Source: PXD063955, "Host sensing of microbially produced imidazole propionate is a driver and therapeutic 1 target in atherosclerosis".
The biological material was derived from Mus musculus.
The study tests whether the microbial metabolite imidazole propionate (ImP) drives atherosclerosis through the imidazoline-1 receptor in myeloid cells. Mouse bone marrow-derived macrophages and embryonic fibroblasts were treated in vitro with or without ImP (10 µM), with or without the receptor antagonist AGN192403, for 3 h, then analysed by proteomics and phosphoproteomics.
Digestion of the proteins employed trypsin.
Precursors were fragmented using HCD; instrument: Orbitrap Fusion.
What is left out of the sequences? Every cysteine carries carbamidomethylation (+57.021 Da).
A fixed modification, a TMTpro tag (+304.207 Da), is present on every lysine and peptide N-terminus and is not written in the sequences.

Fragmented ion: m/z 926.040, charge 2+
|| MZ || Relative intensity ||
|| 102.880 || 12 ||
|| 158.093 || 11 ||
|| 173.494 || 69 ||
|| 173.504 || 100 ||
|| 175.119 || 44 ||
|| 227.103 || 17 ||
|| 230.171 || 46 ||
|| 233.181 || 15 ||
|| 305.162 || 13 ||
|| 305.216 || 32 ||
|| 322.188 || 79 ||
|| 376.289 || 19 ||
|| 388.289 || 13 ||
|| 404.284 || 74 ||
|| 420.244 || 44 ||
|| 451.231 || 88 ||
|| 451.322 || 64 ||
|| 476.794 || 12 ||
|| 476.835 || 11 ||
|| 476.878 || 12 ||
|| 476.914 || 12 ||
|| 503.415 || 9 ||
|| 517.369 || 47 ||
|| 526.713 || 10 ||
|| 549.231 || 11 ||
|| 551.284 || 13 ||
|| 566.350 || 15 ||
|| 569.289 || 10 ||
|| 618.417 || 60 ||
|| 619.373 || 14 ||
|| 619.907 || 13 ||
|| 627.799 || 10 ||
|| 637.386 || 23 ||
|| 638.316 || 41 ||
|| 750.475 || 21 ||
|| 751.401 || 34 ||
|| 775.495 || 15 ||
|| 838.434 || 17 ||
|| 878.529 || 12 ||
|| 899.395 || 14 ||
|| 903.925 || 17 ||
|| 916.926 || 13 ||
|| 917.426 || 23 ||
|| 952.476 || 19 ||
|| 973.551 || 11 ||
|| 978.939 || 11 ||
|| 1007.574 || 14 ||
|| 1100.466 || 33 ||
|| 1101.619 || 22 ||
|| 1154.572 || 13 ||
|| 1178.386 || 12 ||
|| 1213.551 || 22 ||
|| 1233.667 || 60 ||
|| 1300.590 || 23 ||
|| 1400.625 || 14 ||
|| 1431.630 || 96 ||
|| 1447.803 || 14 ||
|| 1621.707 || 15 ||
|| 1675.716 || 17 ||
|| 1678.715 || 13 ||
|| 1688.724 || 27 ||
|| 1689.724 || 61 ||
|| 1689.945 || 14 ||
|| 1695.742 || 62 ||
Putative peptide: VLTPEEQLADK
Assignment confidence: very high
PTMs: only the fixed ones; Monoisotopic mass: 1850.0646 Da; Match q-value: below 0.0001; Precursor neutral mass: 1850.065 Da; Order taken from the database: P4-E5
Marked peaks:
y1	451.322
y2	566.350
y3	637.386
y4	750.475
y5	878.529
y6	1007.574
y8	1233.667
y10	1447.803
b1	404.284
b2	517.369
b3	618.417
b6	973.551
b7	1101.619
y3-H2O	619.373
a1	376.289
cleaved tag	305.216
Apparently also in the isolation window: DMSISNTTMDEFR, 2+, precursor 925.94. Ions: y1 175.119, y2 322.188, y3 451.231, b2 551.284, b3 638.316, b4 751.401, b5 838.434, y7 899.395, b6 952.476, y9 1100.466, b8 1154.572, y10 1213.551, y11 1300.590, y12 1431.630